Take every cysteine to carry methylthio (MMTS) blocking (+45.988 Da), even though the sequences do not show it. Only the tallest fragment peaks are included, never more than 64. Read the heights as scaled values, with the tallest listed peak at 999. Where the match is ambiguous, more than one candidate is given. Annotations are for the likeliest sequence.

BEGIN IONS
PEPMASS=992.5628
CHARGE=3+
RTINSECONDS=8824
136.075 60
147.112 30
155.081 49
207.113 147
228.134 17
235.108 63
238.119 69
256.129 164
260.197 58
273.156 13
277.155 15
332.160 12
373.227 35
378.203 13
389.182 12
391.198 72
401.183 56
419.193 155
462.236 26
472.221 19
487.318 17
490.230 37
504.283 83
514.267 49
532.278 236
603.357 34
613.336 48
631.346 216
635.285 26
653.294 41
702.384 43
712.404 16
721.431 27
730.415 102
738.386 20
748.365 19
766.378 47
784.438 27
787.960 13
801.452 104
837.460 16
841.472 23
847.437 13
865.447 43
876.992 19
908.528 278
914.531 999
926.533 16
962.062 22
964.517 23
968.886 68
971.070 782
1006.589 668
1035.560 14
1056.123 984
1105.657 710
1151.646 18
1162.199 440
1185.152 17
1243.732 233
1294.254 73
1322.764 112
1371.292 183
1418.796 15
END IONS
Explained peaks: 147.112 -> y1 +K, 260.197 -> y2 +L, 721.431 -> y6, 1151.646 -> y10, 1418.796 -> y13 +PGL, 787.960 -> y14++ +R, 971.070 -> y18++, 1006.589 -> y19++ +A, 1056.123 -> y20++ +V, 1105.657 -> y21++ +V, 1162.199 -> y22++ +L, 1243.732 -> y23++ +Y, 1294.254 -> y24++ +T, 1322.764 -> y25++ +G, 1371.292 -> y26++ +P, 914.531 -> y26+++, 968.886 -> y27+++ +Y, 235.108 -> b2 +AY, 332.160 -> b3 +P, 389.182 -> b4 +G, 490.230 -> b5 +T, 653.294 -> b6 +Y, 766.378 -> b7 +L, 865.447 -> b8 +V, 964.517 -> b9 +V, 1035.560 -> b10 +A, 962.062 -> y18-H2O++, 472.221 -> b5-H2O, 635.285 -> b6-H2O, 748.365 -> b7-H2O, 847.437 -> b8-H2O, 207.113 -> a2, 462.236 -> a5, 738.386 -> a7, 155.081 -> int. PG, 228.134 -> int. NI, 238.119 -> int. PGT-H2O, 256.129 -> int. PGT, 277.155 -> int. YL, 378.203 -> int. TYL, 419.193 -> int. YPGT, 532.278 -> int. PGTYL, 631.346 -> int. PGTYLV, 136.075 -> immonium Y
Best hit: AYPGTYLVVAPAVVRPGLPYAVSFNILK
Posterior probability: 99%
Formula: C144H223N33O35
Explained intensity: 87%
Bonds covered: 16 of 27
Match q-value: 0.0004
Source protein: TEP1-F (HPBE_LOCUS11387, A0A3P7YK03)
Residues: 54-81

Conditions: Species of origin: Heligmosomoides polygyrus bakeri. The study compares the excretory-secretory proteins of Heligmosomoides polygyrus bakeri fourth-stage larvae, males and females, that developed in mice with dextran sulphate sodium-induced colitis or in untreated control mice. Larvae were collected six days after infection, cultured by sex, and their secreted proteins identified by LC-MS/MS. Sample conditions: material: excretory-secretory products; time: L4 stage (6 days post infection). The digestion used trypsin. Spectra were acquired on LTQ Orbitrap Elite.